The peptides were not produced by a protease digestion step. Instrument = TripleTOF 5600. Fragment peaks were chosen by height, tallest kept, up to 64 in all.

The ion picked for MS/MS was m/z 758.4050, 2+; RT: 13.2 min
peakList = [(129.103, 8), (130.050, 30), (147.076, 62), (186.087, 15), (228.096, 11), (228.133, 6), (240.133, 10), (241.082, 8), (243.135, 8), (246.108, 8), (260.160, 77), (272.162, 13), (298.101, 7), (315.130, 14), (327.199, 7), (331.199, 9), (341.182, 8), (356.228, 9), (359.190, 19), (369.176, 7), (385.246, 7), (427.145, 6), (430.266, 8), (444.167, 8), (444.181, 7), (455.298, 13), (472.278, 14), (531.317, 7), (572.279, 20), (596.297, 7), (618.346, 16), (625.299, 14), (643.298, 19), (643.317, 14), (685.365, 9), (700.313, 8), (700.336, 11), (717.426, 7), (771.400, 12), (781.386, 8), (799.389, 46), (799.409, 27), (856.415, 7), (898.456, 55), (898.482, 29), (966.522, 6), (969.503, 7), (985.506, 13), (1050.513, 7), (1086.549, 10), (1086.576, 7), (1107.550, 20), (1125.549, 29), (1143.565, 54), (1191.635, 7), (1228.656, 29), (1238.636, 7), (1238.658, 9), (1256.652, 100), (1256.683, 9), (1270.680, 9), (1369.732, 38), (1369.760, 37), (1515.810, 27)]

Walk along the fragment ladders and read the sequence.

The 2+ precursor at m/z 758.4050 corresponds to a neutral mass of 1514.795 Da.

y ions read from the C-terminal end; the starting point is water plus a proton (19.018):
y1 147.076: +128.058 = Q
y2 260.160: +113.084 = L/I
y4 430.266: +170.106 = a gap that could be A + V, or G + L/I
y5 531.317: +101.051 = T
y6 618.346: +87.029 = S
y7 717.426: +99.080 = V
Gap from the last y ion to MH+: 798.38 = a gap, not read here

Beginning at a proton (1.007), read the b ions from the N-terminus:
b2 186.087: +185.080 = a gap that could be A + N, or G + Q
b3 315.130: +129.043 = E
b4 444.167: +129.037 = E
b6 643.298: +199.131 = a gap that could be A + K
b7 700.336: +57.038 = G
b8 799.389: +99.053 = V
b9 898.456: +99.067 = V
b10 985.506: +87.050 = S
b11 1086.549: +101.043 = T
b12 1143.565: +57.016 = G
b13 1256.652: +113.087 = L/I
b14 1369.732: +113.080 = L/I
From the final b ion to the whole peptide (MH+ minus water): 128.06 = Q

The steps fix [gap 185.080]EE[gap 199.131]GVVSTGLLQ, where a mass stands for residues that they leave open. Each L may be isoleucine.

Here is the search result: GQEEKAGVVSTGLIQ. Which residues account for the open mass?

GQ accounts for the 185.080 gap (calc. 185.080).
KA accounts for the 199.131 gap (calc. 199.132).
Total: 1514.794 Da calculated, 1514.795 Da from the precursor.

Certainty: firm, 99%
Marked peaks: 147.076 (y1), 260.160 (y2), 430.266 (y4), 531.317 (y5), 618.346 (y6), 717.426 (y7), 186.087 (b2), 315.130 (b3), 444.167 (b4), 643.298 (b6), 700.336 (b7), 799.389 (b8), 898.456 (b9), 985.506 (b10), 1086.549 (b11), 1143.565 (b12), 572.279 (b12++), 1256.652 (b13), 1369.732 (b14), 685.365 (b14++), 130.050 (y1-NH3), 243.135 (y2-NH3), 298.101 (b3-NH3), 427.145 (b4-NH3), 625.299 (b6-H2O), 781.386 (b8-H2O), 1125.549 (b12-H2O), 1238.636 (b13-H2O), 771.400 (a8), 1228.656 (a13), 1515.810 (precursor), 228.096 (internal STG-H2O), 228.133 (internal AGV), 246.108 (internal STG), 272.162 (internal TGL), 356.228 (internal KAGV), 359.190 (internal STGL), 385.246 (internal TGLI)